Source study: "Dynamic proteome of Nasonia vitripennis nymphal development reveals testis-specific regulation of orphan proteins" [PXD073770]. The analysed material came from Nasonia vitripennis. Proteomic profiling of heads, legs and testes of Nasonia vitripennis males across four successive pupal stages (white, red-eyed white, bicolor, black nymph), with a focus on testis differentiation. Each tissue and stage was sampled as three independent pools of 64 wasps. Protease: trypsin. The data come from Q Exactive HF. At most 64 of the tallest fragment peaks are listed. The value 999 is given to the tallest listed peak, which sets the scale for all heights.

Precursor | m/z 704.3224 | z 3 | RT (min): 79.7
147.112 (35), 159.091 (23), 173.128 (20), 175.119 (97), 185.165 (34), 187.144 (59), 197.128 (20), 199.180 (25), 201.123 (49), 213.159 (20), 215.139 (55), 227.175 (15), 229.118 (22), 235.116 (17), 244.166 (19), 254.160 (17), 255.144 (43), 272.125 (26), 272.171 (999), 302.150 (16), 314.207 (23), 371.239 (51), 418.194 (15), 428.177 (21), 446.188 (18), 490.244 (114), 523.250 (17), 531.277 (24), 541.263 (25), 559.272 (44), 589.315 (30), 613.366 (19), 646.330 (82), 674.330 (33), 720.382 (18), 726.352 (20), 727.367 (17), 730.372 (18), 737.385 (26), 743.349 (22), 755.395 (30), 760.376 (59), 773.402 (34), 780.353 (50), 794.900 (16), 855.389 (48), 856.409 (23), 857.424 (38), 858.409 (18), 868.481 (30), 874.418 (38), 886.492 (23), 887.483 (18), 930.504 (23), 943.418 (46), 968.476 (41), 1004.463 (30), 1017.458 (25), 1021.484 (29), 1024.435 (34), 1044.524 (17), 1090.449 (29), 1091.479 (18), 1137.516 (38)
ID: LPGFYSDYM(+15.99)FNNGVSMPR 90%
Modifications: oxidation on M9 | Molecular formula: C95H135N23O28S2 | Calculated mass: 2109.9288 Da | Precursor error: +7.8 ppm | Bonds covered: 10 of 17 | Protein: Uncharacterized protein (A0A7M7TCF4) | Position in protein: 312-329 | Species: Nasonia vitripennis | Measured neutral mass: 2109.945 Da
Peak labels:
- 175.119: y1
- 254.160: y2-H2O
- 255.144: y2-NH3
- 272.171: y2
- 302.150: PGF internal
- 490.244: y4
- 589.315: y5
- 646.330: y6
- 743.349: y7-NH3
- 760.376: y7
- 780.353: b7
- 856.409: y8-H2O
- 874.418: y8
- 943.418: b8
- 1004.463: y9-NH3
- 1021.484: y9
- 1090.449: b9